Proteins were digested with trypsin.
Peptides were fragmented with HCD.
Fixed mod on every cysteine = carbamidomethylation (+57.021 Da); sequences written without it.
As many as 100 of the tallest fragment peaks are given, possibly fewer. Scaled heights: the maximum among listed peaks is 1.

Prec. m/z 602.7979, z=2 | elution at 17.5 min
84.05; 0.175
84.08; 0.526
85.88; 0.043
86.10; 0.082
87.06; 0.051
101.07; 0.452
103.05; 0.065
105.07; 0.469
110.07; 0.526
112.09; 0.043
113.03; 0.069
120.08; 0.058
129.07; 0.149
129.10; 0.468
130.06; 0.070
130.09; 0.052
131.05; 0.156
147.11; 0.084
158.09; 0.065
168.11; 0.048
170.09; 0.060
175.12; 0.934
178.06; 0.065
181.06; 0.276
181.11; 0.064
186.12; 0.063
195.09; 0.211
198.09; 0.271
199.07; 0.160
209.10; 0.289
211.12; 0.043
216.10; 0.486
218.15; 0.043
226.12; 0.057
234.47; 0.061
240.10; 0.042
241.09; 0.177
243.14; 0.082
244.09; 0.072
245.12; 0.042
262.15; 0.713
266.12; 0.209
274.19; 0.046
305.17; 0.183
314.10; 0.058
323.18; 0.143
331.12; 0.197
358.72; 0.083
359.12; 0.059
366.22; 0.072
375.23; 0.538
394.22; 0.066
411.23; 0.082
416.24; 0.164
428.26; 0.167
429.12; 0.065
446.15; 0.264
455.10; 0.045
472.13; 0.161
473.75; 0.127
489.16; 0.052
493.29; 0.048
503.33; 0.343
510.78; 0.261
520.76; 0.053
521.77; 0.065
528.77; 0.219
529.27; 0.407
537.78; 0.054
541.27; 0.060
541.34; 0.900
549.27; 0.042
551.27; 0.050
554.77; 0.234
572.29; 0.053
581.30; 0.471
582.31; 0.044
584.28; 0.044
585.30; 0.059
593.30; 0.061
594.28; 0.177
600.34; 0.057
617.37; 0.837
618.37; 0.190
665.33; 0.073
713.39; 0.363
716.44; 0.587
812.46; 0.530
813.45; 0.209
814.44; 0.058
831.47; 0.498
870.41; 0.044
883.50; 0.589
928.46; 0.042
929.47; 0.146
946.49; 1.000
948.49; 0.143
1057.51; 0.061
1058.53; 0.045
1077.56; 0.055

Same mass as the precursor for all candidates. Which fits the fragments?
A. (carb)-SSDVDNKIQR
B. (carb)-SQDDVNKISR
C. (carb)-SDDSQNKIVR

Selected: B, (carb)-SQDDVNKISR. Looking at matched b and y ions, we get 3 for A, 14 for B and 4 for C.

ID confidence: 99%
Ion assignments: 946.49 (y8), 175.12 (y1), 617.37 (y5), 262.15 (y2), 716.44 (y6), 375.23 (y3), 84.08 (imm(K-NH3)), 831.47 (y7), 216.10 (internal-QD-CO), 101.07 (imm(Q)), 529.27 (y9-NH3++), 503.33 (y4), 528.77 (y9-H2O++), 813.45 (y7-H2O), 594.28 (precursor-NH3++), 241.09 (b2-H2O), 84.05 (imm(Q-NH3)), 416.24 (y7++), 472.13 (b4-NH3), 131.05 (b1), 929.47 (y8-NH3), 473.75 (y8++), 358.72 (y6++), 86.10 (imm(L/I)), 243.14 (internal-NK), 244.09 (internal-QD), 103.05 (a1), 158.09 (y1-NH3), 359.12 (internal-QDD), 814.44 (y7-NH3), 600.34 (y5-NH3), 537.78 (y9++), 489.16 (b4), 87.06 (imm(N)), 112.09 (imm(R-NH3)), 245.12 (y2-NH3)